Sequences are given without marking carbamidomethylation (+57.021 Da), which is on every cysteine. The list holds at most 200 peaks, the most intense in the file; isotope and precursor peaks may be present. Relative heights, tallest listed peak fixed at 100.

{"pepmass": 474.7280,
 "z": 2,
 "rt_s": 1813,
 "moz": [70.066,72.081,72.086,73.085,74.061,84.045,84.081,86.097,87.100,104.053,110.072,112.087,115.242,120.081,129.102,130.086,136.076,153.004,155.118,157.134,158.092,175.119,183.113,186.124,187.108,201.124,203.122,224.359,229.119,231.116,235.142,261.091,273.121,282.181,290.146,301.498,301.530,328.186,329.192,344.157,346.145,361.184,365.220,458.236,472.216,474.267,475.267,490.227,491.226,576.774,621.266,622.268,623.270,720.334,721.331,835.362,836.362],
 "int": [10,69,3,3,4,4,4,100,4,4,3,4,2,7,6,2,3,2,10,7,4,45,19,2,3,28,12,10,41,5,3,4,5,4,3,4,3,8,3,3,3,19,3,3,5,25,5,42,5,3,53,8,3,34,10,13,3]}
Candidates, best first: {"LDVMEADR": "confident, 99%"}
Formula: C38H65N11O15S
Error: +3.4 ppm
Matched intensity: 78%
Ions assigned:
72.08 imm. V
73.09 imm. V iso1
84.05 imm. E-H2O
86.10 imm. L/I
87.10 imm. L/I iso1
104.05 imm. M
112.09 imm. R-NH3
158.09 y1-NH3
175.12 y1
201.12 a2
203.12 internal-VM-CO
229.12 b2
231.12 internal-VM
261.09 internal-ME
273.12 y2-NH3
290.15 y2
328.19 b3
329.19 b3 iso1
344.16 y3-NH3
346.15 internal-DVM
361.18 y3
472.22 y4-H2O
490.23 y4
491.23 y4 iso1
621.27 y5
622.27 y5 iso1
623.27 y5 iso2
720.33 y6
721.33 y6 iso1
835.36 y7
836.36 y7 iso1

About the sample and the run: Sample organism: Streptomyces peucetius subsp. caesius. The peptides come from proteins digested with trypsin. Instrument: Q Exactive HF (fragmentation by HCD).